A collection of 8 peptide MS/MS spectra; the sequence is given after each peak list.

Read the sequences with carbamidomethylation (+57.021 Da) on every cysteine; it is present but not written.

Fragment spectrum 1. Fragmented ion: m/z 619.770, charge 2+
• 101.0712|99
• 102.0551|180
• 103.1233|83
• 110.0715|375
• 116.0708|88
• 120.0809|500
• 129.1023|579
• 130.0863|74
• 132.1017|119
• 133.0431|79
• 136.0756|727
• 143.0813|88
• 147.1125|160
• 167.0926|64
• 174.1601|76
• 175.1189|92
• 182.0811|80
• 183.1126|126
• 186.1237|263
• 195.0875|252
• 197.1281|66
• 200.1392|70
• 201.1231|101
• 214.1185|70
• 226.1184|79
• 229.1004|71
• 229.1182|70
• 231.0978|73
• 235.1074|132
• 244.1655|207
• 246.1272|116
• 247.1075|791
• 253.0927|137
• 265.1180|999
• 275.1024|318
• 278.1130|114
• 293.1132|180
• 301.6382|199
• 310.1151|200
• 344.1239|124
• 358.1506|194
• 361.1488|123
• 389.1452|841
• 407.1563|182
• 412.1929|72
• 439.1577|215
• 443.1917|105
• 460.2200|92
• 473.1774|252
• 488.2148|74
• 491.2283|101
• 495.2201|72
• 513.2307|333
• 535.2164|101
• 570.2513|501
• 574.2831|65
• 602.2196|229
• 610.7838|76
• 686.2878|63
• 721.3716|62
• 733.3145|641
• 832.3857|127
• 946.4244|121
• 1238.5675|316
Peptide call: EYNVYGHDEL, 99%
Assigned peaks: a1 (102.0551), imm. H (110.0715), y1 (132.1017), imm. Y (136.0756), internal-GH-CO (167.0926), internal-NV-CO (186.1237), internal-GH (195.0875), internal-NV (214.1185), internal-HD (253.0927), a2 (265.1180), b2-H2O (275.1024), internal-YN (278.1130), b2 (293.1132), internal-GHD (310.1151), internal-YGH (358.1506), b3-H2O (389.1452), b3 (407.1563), internal-GHDE (439.1577), internal-YGHD (473.1774), b4-H2O (488.2148), y4-H2O (495.2201), y4 (513.2307), y5 (570.2513), y6 (733.3145), y7 (832.3857), y8 (946.4244)

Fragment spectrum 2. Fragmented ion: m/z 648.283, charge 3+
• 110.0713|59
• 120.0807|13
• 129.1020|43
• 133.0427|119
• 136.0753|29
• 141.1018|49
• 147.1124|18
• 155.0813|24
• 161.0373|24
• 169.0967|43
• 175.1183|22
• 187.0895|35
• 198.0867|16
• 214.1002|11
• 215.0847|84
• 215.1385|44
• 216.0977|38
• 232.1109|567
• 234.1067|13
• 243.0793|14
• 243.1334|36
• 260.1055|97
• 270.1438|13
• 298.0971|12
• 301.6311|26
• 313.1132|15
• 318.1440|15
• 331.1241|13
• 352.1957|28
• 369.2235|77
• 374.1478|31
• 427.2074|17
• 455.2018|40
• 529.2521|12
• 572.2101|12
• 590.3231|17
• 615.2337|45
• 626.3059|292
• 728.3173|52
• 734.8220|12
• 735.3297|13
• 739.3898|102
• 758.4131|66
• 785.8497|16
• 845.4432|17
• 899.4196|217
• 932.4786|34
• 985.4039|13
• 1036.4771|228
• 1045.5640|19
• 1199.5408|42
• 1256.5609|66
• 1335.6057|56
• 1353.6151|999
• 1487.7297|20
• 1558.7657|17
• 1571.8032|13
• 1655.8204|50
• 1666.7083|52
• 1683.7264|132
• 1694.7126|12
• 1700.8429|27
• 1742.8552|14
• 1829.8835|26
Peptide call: CVNTDPGYHCLPCPPR, 99%
Assigned peaks: imm. H (110.0713), a1 (133.0427), imm. Y (136.0753), internal-PG (155.0813), y1 (175.1183), internal-NT-H2O (198.0867), internal-NT (216.0977), a2 (232.1109), b2 (260.1055), internal-HC (298.0971), internal-NTD-H2O (313.1132), internal-PGY (318.1440), internal-NTD (331.1241), y3-NH3 (352.1957), y3 (369.2235), b3 (374.1478), internal-PGYH (455.2018), y4 (529.2521), b5-H2O (572.2101), internal-PGYHC (615.2337), y5 (626.3059), internal-PGYHCL (728.3173), y12++ (734.8220), y12++ M+1 (735.3297), y6 (739.3898), y7 (899.4196), y8 (1036.4771), y9 (1199.5408), y10 (1256.5609), y11 (1353.6151), y14-NH3 (1666.7083), y14 (1683.7264)

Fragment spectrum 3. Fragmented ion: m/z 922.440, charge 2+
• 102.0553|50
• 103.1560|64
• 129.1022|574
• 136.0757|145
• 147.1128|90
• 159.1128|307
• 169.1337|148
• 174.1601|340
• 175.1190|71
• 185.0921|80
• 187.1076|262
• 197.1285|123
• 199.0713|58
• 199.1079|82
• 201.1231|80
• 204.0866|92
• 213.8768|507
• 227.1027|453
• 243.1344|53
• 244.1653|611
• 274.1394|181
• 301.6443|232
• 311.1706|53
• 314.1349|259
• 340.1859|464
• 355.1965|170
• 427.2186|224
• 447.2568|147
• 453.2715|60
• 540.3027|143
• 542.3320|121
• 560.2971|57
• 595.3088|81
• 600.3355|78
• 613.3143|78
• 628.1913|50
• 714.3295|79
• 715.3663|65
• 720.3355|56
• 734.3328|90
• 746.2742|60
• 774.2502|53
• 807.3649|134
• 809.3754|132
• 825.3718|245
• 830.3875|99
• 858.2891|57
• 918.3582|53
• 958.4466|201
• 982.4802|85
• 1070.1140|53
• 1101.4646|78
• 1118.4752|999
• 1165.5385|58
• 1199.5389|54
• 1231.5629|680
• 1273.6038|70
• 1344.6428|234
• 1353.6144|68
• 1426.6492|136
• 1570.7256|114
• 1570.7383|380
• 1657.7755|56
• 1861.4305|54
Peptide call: SVSPELICQDDNLEPK, 99%
Assigned peaks: imm. E (102.0553), y1-H2O (129.1022), y1 (147.1128), a2 (159.1128), internal-SP (185.0921), b2 (187.1076), internal-PE-CO (199.1079), internal-PE (227.1027), internal-EL (243.1344), y2 (244.1653), b3 (274.1394), internal-SPE (314.1349), internal-PEL (340.1859), y3-H2O (355.1965), internal-SPEL (427.2186), internal-PELI (453.2715), b6-H2O (595.3088), y5 (600.3355), b6 (613.3143), y6 (715.3663), y7 (830.3875), y8 (958.4466), y9 (1118.4752), y10 (1231.5629), y11 (1344.6428), y13 (1570.7383), y14 (1657.7755)

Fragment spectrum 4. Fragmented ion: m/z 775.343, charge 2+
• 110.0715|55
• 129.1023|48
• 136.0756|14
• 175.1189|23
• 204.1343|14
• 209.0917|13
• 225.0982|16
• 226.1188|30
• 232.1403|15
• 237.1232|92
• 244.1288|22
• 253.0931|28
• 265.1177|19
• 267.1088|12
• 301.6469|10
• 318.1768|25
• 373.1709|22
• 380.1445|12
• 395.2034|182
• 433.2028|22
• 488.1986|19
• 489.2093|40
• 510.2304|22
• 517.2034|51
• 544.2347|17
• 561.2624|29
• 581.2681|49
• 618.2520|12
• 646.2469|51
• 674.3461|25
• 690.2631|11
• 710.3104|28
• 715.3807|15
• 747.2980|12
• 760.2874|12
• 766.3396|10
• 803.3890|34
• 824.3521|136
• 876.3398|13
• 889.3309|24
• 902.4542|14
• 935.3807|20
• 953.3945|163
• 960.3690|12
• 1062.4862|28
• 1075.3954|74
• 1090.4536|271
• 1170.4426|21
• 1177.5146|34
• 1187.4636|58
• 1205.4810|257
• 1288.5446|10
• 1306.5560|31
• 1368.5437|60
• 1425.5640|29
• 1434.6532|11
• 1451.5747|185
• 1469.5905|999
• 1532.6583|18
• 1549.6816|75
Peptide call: DKEDCVEIQDNGK, 90%
Assigned peaks: y1-H2O (129.1023), y2 (204.1343), b2-H2O (226.1188), b2 (244.1288), y3 (318.1768), b3 (373.1709), y4 (433.2028), b4 (488.1986), y5-NH3 (544.2347), y5 (561.2624), y6 (674.3461), b6 (747.2980), prec-H2O++ (766.3396), y7 (803.3890), b7 (876.3398), y8 (902.4542), y9 (1062.4862), y10 (1177.5146), y11-H2O (1288.5446), y11 (1306.5560), y12 (1434.6532), prec (1549.6816)

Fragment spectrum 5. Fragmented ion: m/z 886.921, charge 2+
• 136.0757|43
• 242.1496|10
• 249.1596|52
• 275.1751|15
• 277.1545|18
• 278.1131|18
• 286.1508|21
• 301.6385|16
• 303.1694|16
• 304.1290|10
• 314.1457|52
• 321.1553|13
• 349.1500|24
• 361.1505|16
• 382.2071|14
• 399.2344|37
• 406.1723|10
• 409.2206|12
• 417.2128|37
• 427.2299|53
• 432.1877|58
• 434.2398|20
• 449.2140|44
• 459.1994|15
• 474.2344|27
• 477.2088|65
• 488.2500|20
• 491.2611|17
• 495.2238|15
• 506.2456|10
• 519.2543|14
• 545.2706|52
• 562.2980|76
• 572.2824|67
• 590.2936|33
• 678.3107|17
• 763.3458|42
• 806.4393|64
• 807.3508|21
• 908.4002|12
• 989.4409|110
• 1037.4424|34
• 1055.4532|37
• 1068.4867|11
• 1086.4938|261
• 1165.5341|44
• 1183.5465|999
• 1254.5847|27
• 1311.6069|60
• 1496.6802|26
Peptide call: LYGGAGAPPPEGAEETEK, 90%
Assigned peaks: imm. Y (136.0757), a2 (249.1596), b2 (277.1545), internal-YGG (278.1131), internal-YGGA (349.1500), a6 (491.2611), y9++ (495.2238), y4 (506.2456), b6 (519.2543), a7 (562.2980), b7-H2O (572.2824), b7 (590.2936), y7 (763.3458), y9 (989.4409), y10-H2O (1068.4867), y10 (1086.4938), y11-H2O (1165.5341), y11 (1183.5465), y12 (1254.5847), y13 (1311.6069), y16 (1496.6802)

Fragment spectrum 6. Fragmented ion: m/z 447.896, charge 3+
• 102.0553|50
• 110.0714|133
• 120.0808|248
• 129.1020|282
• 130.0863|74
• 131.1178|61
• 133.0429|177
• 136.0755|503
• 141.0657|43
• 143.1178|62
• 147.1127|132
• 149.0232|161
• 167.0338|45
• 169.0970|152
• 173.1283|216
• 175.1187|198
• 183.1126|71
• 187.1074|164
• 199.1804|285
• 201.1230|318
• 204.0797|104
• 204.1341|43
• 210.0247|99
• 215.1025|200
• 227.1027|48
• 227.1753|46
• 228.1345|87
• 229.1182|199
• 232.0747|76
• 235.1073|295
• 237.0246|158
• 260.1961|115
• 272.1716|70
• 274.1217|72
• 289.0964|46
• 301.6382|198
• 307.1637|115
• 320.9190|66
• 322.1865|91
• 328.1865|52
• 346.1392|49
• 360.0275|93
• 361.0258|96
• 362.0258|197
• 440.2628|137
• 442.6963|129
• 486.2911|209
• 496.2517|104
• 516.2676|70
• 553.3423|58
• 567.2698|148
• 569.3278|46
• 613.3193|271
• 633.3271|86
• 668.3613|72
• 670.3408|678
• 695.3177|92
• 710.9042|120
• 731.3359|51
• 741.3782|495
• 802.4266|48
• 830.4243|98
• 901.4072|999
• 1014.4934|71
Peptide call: VDLICAGPGHFR, 99%
Assigned peaks: imm. H (110.0714), imm. F (120.0808), imm. C(cam) (133.0429), y1 (175.1187), a2 (187.1074), b2 (215.1025), internal-CAG (289.0964), y5++ (307.1637), y2 (322.1865), b3 (328.1865), y8-NH3++ (442.6963), y4 (516.2676), y5 (613.3193), y6 (670.3408), y7 (741.3782), y8 (901.4072), y9 (1014.4934)

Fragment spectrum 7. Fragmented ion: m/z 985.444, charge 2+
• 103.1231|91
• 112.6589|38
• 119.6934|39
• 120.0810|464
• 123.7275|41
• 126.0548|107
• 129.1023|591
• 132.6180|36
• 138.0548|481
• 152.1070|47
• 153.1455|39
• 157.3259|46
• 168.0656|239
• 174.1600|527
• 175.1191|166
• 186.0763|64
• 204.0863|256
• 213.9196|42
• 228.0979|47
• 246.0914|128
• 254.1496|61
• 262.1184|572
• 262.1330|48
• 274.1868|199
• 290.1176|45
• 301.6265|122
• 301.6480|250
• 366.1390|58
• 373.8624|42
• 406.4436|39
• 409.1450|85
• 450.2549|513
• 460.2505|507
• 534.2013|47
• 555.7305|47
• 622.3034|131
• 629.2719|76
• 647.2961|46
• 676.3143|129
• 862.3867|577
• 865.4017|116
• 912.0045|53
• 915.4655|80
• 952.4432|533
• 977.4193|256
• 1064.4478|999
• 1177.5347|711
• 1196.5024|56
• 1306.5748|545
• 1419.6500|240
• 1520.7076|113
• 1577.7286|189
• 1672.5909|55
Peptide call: FNMGTLELSDGETDGEVR, 99%
Assigned peaks: imm. F (120.0810), y1 (175.1191), internal-NM (246.0914), b2 (262.1184), y2 (274.1868), internal-MGT (290.1176), y4 (460.2505), b5-NH3 (534.2013), y8 (862.3867), y9 (977.4193), y10 (1064.4478), y11 (1177.5347), y12 (1306.5748), y13 (1419.6500), y14 (1520.7076), y15 (1577.7286)

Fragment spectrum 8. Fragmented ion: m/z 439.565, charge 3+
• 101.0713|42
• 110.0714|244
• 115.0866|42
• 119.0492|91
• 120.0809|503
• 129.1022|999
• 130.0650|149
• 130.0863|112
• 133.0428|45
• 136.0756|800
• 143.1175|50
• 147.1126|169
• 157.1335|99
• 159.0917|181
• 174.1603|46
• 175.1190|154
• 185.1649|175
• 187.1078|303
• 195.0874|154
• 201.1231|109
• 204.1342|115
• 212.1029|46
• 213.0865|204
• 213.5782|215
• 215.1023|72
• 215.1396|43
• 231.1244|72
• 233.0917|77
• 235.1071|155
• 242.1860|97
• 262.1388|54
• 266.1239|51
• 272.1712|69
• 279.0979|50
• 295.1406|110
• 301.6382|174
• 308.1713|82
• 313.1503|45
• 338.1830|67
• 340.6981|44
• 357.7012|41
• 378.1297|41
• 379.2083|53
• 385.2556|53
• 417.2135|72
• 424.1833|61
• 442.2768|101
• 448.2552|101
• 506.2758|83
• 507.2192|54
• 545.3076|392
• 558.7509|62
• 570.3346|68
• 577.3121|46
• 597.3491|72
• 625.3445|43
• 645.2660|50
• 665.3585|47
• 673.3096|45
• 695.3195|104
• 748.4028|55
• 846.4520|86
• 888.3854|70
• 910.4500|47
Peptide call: VLGHAFM(+15.99)PPFGK, 99%
Assigned peaks: imm. H (110.0714), imm. F (120.0809), y1-H2O (129.1022), y1-NH3 (130.0863), y1 (147.1126), a2 (185.1649), y2-NH3 (187.1078), y2 (204.1342), a3 (242.1860), internal-GHA (266.1239), internal-LGH (308.1713), internal-LGHA (379.2083), y4 (448.2552), y5 (545.3076), a6 (597.3491), b6 (625.3445), y8-CH4SO (846.4520), y8 (910.4500)

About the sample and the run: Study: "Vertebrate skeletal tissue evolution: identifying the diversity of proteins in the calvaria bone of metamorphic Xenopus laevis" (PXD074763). The sample originates from Xenopus laevis. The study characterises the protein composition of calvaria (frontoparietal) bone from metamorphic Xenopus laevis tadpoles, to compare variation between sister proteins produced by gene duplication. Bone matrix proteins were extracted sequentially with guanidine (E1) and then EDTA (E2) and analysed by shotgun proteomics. Digestion: trypsin. Run on Q Exactive HF-X. Processing: isotope clusters collapsed and converted to charge 1; other peaks left as measured.